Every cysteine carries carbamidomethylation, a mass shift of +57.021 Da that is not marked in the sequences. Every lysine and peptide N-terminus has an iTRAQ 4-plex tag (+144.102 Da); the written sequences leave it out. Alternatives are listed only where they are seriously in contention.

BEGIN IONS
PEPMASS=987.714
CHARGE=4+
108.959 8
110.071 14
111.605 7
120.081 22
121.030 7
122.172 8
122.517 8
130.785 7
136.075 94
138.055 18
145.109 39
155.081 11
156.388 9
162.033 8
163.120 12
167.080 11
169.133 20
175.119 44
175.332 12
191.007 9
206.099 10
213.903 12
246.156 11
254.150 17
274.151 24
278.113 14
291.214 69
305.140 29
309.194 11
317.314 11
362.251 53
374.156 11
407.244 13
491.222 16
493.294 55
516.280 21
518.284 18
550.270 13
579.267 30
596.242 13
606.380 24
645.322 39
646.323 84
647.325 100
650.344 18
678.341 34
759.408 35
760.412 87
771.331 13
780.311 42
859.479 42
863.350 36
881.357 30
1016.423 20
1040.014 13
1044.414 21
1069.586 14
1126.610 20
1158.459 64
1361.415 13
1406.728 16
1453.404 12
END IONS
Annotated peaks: 291.214 = y1 +K, 362.251 = y2 +A, 493.294 = y3 +M, 606.380 = y4 +L, 1069.586 = y9, 1126.610 = y10 +G, 305.140 = b1 +C, 491.222 = b2 +W, 780.311 = b5 +SSD, 881.357 = b6 +T, 1044.414 = b7 +Y, 1158.459 = b8 +N, 863.350 = b6-H2O, 1016.423 = a7, 254.150 = int(VPG), 579.267 = int(PGVMHG), 110.071 = immonium H, 120.081 = immonium F, 136.075 = immonium Y, 145.109 = tag ion
Shortlist: {"CWSSDTYNPVPGVMHGVPSSNNYQGGFGTTLMAK": 0.90}
Calculated monoisotopic mass: 3946.8320 Da
Backbone bonds with an ion: 12 of 33
From protein: 3-hydroxyisobutyrate dehydrogenase, mitochondrial (Hibadh, Q99L13)
Position in protein: 250-283
Protein's organism: Mus musculus
Order not shown by the fragments: S3-D5, P9-Q24, G26-T30

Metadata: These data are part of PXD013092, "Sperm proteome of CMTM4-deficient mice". Sample from Mus musculus. Sample details: material: sperm; itraq mix: Cmtm4 knockout and wild type. enzyme=trypsin. The peptides were measured on Q Exactive.